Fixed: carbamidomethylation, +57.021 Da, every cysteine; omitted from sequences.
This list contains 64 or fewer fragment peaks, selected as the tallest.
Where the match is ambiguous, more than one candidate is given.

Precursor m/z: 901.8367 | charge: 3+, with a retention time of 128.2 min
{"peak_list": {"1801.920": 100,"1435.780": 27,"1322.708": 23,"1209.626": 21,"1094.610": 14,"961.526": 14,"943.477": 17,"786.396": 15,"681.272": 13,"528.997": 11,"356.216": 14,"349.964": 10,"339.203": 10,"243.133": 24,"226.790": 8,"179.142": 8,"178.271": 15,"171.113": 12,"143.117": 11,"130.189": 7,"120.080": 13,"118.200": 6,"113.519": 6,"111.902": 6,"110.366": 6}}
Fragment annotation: 1209.63 [y12]; 1322.71 [y13]; 171.11 [b2]; 143.12 [a2]
Potential peptides:
1. VAISVSNEIIEILIDGTVTHAVNAPK [weak]
Precursor neutral mass: 2702.488 Da

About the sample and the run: The material is from Staphylococcus aureus. The protein sample was treated with trypsin for digestion. Instrument used: Orbitrap Fusion Lumos.